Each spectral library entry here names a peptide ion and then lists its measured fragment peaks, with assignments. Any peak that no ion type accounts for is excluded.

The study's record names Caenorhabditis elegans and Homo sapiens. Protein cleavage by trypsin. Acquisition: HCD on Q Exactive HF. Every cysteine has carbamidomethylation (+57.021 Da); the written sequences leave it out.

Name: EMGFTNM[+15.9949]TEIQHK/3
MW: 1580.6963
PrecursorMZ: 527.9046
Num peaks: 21
110.071 26 imm. H
120.081 100 imm. F
129.102 23 y1-H2O
130.086 12 y1-NH3
147.113 16 y1
233.095 20 a2
261.090 4 b2
266.160 13 y2-H2O
267.145 5 y2-NH3
284.171 24 y2
306.146 3 int(GFT)
394.219 8 y3-H2O
395.202 7 y3-NH3
412.230 9 y3
525.314 14 y4
559.261 4 y9²⁺
654.354 7 y5
755.400 15 y6
838.444 7 y7-CH4SO
902.447 10 y7
1016.491 3 y8
Probability correct: 99%

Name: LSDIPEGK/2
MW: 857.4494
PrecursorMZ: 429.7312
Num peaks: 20
70.065 12 imm. P
84.044 2 imm. E-H2O
84.080 2 imm. K-NH3
86.096 100 imm. L/I
129.102 4 y1-H2O
130.087 1 y1-NH3
147.112 4 y1
173.128 9 a2
186.124 1 y2-H2O
199.108 1 int(PE-CO)
201.123 7 b2
204.134 11 y2
227.103 3 int(PE)
284.125 2 int(PEG)
298.139 3 b3-H2O
315.165 1 y3-H2O
316.150 4 b3
333.176 1 y3
412.220 2 y4-H2O
543.314 3 y5
Probability correct: 98%

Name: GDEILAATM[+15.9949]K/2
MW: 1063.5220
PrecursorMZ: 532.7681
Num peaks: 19
84.044 17 imm. E-H2O
84.081 28 imm. K-NH3
86.096 100 imm. L/I
102.055 27 imm. E
129.102 70 y1-H2O
130.086 17 y1-NH3
145.061 11 a2
147.113 28 y1
173.056 46 b2
294.147 10 y2
302.098 38 b3
331.196 7 y3-CH4SO
395.195 13 y3
402.236 9 y4-CH4SO
466.232 10 y4
473.273 20 y5-CH4SO
537.270 18 y5
586.355 23 y6-CH4SO
650.356 21 y6
Probability correct: 99%

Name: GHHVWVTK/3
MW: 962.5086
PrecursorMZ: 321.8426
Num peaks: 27
72.081 100 imm. V
74.060 14 y1²⁺
84.081 47 imm. K-NH3
101.107 3 imm. K
110.071 23 imm. H
129.102 33 y1-H2O
130.086 21 y1-NH3
147.112 23 y1
159.091 45 imm. W
167.094 3 a2
173.128 3 int(VT-CO)
195.088 12 b2
201.123 4 int(VT)
209.141 2 int(HV-CO)
230.150 8 y2-H2O
237.134 5 int(HV)
248.160 25 y2
258.159 9 int(VW-CO)
275.124 4 int(HH)
286.155 4 int(VW)
314.135 36 b3-H2O
329.219 2 y3-H2O
332.147 18 b3
347.228 9 y3
431.212 8 b4
533.305 3 y4
617.295 4 b5
Probability correct: 99%